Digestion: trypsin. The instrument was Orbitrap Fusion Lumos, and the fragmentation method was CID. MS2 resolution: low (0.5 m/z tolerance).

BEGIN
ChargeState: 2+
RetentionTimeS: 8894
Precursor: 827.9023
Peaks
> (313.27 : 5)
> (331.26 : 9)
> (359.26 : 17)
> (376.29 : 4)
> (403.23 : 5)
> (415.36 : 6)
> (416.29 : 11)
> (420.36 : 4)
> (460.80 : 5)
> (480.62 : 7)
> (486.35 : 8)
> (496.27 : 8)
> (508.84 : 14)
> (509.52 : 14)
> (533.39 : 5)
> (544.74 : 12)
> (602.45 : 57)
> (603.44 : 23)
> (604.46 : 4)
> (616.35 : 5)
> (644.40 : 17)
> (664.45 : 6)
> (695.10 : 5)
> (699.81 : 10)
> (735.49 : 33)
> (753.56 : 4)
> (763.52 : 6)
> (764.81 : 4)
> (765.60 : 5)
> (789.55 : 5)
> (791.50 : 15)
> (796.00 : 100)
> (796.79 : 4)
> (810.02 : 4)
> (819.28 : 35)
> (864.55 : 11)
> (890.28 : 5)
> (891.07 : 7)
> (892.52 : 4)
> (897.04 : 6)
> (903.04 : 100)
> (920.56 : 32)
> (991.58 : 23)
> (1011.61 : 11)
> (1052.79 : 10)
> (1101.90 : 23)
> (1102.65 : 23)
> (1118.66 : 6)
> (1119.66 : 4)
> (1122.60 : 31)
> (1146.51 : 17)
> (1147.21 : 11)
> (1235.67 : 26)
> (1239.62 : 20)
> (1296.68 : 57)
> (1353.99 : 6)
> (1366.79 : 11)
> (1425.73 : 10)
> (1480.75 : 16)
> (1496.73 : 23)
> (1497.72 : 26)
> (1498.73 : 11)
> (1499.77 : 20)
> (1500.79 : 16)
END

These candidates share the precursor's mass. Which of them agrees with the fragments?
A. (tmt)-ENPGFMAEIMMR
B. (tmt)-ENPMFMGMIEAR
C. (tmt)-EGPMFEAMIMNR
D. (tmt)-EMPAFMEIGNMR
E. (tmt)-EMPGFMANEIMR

C = (tmt)-EGPMFEAMIMNR. In terms of matched b and y ions, the counts are 3 for A, 3 for B, 18 for C, 5 for D and 7 for E.

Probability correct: 0.99
Annotation:
mz,ion
331.26,a1
359.26,b1
403.23,y3-17
416.29,b2
420.36,y3
533.39,y4
616.35,a4
644.40,b4
664.45,y5
735.49,y6
763.52,a5
791.50,b5
819.28,precursor-18^2
864.55,y7
892.52,a6
920.56,b6
991.58,b7
1011.61,y8
1122.60,b8
1235.67,b9
1239.62,y10
1296.68,y11
1366.79,b10
1480.75,b11